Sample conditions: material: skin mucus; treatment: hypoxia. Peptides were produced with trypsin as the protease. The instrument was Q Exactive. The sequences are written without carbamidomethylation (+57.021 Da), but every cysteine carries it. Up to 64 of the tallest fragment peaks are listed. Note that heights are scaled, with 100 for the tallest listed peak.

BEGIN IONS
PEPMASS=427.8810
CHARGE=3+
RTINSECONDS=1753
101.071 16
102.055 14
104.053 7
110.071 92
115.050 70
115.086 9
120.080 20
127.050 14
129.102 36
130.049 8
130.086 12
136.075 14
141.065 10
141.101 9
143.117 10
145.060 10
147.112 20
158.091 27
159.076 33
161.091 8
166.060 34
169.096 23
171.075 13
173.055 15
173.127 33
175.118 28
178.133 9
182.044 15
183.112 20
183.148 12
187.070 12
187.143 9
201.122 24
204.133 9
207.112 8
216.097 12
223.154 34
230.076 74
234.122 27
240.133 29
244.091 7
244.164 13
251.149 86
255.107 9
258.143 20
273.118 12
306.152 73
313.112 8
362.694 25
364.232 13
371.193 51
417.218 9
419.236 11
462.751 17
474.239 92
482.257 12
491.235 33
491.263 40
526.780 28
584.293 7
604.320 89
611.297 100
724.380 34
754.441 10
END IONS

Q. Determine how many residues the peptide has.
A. Residue count: 14.

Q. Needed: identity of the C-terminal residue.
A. R, that is, arginine.

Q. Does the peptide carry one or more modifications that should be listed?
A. No.

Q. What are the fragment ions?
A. 175.118 y1; 417.218 y4; 474.239 y5; 611.297 y6; 306.152 y6^2; 724.380 y7; 362.694 y7^2; 419.236 y8^2; 462.751 y9^2; 491.263 y10^2; 526.780 y11^2; 584.293 y12^2; 115.050 b2; 230.076 b3; 158.091 y1-NH3; 482.257 y10-H2O^2; 127.050 internal-GS-H2O; 145.060 internal-GS; 159.076 internal-DA-CO; 173.055 internal-GD; 173.127 internal-SL-CO; 183.112 internal-SL-H2O; 187.070 internal-DA; 201.122 internal-SL; 216.097 internal-AGS; 223.154 internal-LH-CO; 240.133 internal-GSL-H2O; 244.091 internal-GDA; 251.149 internal-LH; 258.143 internal-GSL; 364.232 internal-LLH; 110.071 imm H

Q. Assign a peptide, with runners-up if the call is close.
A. GGDAGSLLHGNAGR - near certain

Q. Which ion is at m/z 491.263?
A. Peak at m/z 491.263, assigned y10^2: the last 10 residues (GSLLHGNAGR), charge 2+.

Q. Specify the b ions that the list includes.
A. b2 and b3.

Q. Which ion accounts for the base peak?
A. That peak, m/z 611.297, is y6: the last 6 residues (HGNAGR), charge 1+.